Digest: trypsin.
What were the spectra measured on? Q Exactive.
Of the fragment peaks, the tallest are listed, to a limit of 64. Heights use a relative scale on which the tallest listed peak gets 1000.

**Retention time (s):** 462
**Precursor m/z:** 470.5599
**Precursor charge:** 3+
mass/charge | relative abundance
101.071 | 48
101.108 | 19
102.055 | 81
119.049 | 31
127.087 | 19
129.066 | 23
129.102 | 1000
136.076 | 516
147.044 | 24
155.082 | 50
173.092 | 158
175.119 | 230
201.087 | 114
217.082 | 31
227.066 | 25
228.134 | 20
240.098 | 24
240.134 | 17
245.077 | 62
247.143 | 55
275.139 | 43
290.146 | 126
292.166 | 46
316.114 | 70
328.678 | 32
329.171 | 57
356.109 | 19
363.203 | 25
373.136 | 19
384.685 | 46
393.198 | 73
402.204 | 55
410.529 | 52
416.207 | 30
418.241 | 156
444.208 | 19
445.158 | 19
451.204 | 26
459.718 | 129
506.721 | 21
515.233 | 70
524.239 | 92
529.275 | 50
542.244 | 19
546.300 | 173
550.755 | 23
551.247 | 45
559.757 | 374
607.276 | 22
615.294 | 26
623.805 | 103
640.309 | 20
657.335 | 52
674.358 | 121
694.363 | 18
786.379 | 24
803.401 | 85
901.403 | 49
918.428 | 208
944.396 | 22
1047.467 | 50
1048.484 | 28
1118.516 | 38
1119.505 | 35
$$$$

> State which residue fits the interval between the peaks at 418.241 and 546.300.
The observed gap, 128.059, agrees with the residue mass of glutamine (Q), 128.059.

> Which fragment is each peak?
136.076: imm Y
559.757: y9^2
175.119: y1
918.428: y7
546.300: y4
173.092: int(AE-CO)
418.241: y3
459.718: y7^2
290.146: y2
674.358: y5
201.087: int(AE)
623.805: y10^2
524.239: y8^2
803.401: y6
102.055: imm E
393.198: y6-H2O^2
316.114: int(AED)
515.233: y8-H2O^2
245.077: int(ED)
329.171: y5-NH3^2
402.204: y6^2
657.335: y5-NH3
1047.467: y8
529.275: y4-NH3
901.403: y7-NH3
101.071: imm Q
292.166: b2
551.247: y9-NH3^2
275.139: b2-NH3
1118.516: y9
328.678: y5-H2O^2
217.082: int(ED-CO)
416.207: y10^3
451.204: y7-NH3^2
615.294: y10-NH3^2
227.066: int(ED-H2O)
363.203: b3
786.379: y6-NH3
550.755: y9-H2O^2
607.276: b5
101.108: imm K
373.136: int(DEQ)
445.158: int(AEDE)
444.208: int(KAED)

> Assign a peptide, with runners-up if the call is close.
YKAEDEQQKDR 0.99